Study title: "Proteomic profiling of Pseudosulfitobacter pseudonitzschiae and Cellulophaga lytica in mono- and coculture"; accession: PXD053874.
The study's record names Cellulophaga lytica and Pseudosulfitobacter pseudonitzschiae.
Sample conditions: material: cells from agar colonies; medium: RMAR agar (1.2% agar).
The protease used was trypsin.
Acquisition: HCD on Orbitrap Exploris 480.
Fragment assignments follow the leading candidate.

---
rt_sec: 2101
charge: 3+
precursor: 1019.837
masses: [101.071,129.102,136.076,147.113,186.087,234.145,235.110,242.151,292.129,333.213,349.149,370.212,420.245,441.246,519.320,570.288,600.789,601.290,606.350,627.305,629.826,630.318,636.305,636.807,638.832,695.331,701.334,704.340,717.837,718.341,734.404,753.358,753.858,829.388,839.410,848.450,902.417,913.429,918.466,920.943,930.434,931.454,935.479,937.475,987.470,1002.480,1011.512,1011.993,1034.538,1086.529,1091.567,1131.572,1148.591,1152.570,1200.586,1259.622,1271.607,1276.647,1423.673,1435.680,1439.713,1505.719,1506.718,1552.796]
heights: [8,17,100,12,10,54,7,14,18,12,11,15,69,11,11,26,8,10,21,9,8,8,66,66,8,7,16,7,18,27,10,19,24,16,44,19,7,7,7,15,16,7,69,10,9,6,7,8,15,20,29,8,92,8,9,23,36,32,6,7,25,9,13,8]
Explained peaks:
136.08	immonium Y
1148.59	y12+
935.48	y9+
420.25	y4+
234.15	y2+
1271.61	b13+
1276.65	y13+
1091.57	y11+
570.29	b6+
1439.71	y14+
1259.62	y13-NH3+
606.35	y6+
1086.53	b11+
848.45	y8+
292.13	int. YQ
129.10	y1-H2O+
701.33	b7+
930.43	b9+
829.39	b8+
370.21	b4+
1034.54	y10+
242.15	b3+
1506.72	b15+ 13C
147.11	y1+
333.21	y3+
441.25	b5+
349.15	int. NAY
519.32	y5+
734.40	y7+
186.09	int. NA
1505.72	b15+
630.32	y13-NH3++
1552.80	y15+
629.83	y13-H2O++
101.07	a2+
1131.57	y12-NH3+
638.83	y13++
235.11	int. AY
Peptide: AGLQAEMQTGVNAYALYQGGVSNQSVSVSK
Conf.: 0.99
Modified residues: none
Chemical formula: C130H209N37O46S
Monoisotopic mass: 3056.4873 Da
Matched intensity: 68%
Bond coverage: 24 of 29
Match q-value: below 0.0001
Protein match: 4Fe-4S ferredoxin iron-sulfur binding domain-containing protein (Celly_1857, F0RCI3)
Species: Cellulophaga lytica
Stretches of unproven order: A1-L3, G10-V11, N12-A13, Y14-A15